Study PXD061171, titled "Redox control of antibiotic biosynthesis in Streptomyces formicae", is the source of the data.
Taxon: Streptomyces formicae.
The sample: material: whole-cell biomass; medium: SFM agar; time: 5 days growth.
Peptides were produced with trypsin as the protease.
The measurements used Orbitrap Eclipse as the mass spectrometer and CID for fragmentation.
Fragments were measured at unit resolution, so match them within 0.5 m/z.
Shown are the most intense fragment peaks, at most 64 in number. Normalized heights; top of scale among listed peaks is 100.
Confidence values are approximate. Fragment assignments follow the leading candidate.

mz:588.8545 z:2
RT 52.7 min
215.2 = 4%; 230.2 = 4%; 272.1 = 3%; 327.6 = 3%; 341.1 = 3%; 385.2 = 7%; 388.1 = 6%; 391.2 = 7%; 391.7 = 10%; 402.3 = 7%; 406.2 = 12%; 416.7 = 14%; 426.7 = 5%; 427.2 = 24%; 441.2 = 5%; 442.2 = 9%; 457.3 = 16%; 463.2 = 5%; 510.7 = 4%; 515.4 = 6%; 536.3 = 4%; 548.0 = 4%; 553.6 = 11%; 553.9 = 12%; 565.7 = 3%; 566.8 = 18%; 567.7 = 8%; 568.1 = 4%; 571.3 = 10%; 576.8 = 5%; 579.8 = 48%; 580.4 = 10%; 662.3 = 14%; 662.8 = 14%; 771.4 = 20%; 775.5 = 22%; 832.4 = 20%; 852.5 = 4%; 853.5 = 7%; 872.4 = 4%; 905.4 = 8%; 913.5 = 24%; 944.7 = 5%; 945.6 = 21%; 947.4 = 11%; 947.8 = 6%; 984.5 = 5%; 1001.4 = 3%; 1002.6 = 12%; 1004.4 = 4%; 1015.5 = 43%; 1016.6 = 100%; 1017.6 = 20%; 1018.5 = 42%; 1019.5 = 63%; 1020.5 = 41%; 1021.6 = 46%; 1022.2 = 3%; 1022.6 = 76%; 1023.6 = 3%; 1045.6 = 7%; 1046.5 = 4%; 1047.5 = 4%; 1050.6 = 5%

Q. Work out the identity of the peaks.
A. 402.3 = y4, 515.4 = y5 +L, 771.4 = y8 +GQA, 406.2 = b1 +[TMTpro]-T, 463.2 = b2 +G, 662.3 = b4 +QA, 775.5 = b5 +L, 832.4 = b6 +G, 945.6 = b7 +L, 1002.6 = b8 +G, 215.2 = y2-NH3, 385.2 = y4-NH3, 579.8 = p-H2O(2+)

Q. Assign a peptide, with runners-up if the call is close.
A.
  [TMTpro]-TGQALGLGR [almost certain, 99%]

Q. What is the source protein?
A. Alpha-glucosidase/glycosyl hydrolase (KY5_0699, A0A291Q2K4), residues 392 to 400.

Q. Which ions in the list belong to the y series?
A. y4, y5 and y8.